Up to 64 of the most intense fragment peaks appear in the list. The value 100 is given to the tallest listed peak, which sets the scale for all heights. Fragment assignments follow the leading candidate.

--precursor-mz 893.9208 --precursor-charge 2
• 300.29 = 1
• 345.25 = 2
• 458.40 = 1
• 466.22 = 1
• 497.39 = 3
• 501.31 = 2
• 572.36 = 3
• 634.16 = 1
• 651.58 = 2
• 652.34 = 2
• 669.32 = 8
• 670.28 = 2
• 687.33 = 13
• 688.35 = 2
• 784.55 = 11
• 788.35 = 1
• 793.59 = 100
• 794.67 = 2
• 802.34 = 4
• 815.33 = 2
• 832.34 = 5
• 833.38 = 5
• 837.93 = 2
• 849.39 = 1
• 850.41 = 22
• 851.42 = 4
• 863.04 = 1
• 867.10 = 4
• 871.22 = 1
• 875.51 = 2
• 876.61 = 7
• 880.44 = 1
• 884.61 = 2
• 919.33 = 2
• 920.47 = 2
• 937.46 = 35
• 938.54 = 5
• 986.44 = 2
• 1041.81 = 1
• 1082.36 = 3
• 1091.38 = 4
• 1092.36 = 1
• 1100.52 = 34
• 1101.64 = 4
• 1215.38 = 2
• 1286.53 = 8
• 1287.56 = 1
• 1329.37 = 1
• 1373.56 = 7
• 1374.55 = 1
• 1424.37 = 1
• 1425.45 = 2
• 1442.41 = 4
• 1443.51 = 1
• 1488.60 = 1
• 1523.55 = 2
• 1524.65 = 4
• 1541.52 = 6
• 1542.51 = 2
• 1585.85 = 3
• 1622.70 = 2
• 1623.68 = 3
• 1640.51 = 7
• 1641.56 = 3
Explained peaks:
y3	345.25
y5	572.36
y8	937.46
y9	1100.52
y10	1286.53
y11	1373.56
y13	1585.85
y13^2	793.59
b5	501.31
b10	1215.38
b12	1442.41
b13	1541.52
b14	1640.51
y13-18^2	784.55
b13-18	1523.55
b13-17	1524.65
b14-17	1623.68
y6 or b6	687.33
y7 or b7	850.41
y8 isotope	938.54
y9 isotope	1101.64
y10 isotope	1287.56
y11 isotope	1374.55
b12 isotope	1443.51
b13 isotope	1542.51
b14 isotope	1641.56
First choice: SNPDSWYSYDNLVVK, 0.99
Theoretical neutral mass: 1785.8210 Da
Precursor error: +3.4 ppm
Bonds covered: 9 of 14
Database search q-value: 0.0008
Precursor neutral mass: 1785.827 Da
Stretches of unproven order: S1-N2, P3-D4, S8-D10, N11-L12

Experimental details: The sample was obtained from Magallana gigas. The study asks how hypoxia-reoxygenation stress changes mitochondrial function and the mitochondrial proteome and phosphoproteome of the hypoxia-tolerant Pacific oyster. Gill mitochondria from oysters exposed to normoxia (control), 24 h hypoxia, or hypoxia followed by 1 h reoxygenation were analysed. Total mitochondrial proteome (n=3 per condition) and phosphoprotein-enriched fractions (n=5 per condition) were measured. The sample: material: gill mitochondria. The peptides come from proteins digested with trypsin. Fragmentation was carried out by CID. MS2 resolution: low (0.5 m/z tolerance).